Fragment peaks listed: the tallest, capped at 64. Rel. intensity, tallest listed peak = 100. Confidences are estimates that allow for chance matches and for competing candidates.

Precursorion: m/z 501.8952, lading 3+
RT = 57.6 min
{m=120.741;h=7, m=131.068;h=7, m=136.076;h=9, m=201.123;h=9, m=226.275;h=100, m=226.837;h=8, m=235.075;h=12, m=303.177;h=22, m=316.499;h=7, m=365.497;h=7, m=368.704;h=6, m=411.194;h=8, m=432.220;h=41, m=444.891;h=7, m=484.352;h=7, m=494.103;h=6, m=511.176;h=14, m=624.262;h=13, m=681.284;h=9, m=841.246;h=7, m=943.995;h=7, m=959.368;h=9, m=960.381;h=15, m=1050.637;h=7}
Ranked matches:
1) DEEHIGYDIEGAR: 99%
Chemical formula: C63H94N18O25
Calculated mass: 1502.6638 Da
Cleavages seen: 6 of 12
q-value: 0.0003
Observed mass: 1502.664 Da
Marked peaks:
{m=120.741;h=7 ?, m=131.068;h=7 ?, m=136.076;h=9 immonium Y, m=201.123;h=9 ?, m=226.275;h=100 ?, m=226.837;h=8 ?, m=235.075;h=12 ?, m=303.177;h=22 y3, m=316.499;h=7 ?, m=365.497;h=7 ?, m=368.704;h=6 ?, m=411.194;h=8 ?, m=432.220;h=41 y4, m=444.891;h=7 ?, m=484.352;h=7 ?, m=494.103;h=6 ?, m=511.176;h=14 b4, m=624.262;h=13 b5, m=681.284;h=9 b6, m=841.246;h=7 ?, m=943.995;h=7 ?, m=959.368;h=9 b8, m=960.381;h=15 ?, m=1050.637;h=7 ?}

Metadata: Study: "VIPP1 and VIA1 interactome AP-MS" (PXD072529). Species listed for the study: Synechocystis sp. PCC 6803 and Chlamydomonas reinhardtii. The sample: extract: co-immunoprecipitation eluate, in-gel trypsin digest. Enzymatic digestion was performed using trypsin. Fragmentation was done with HCD.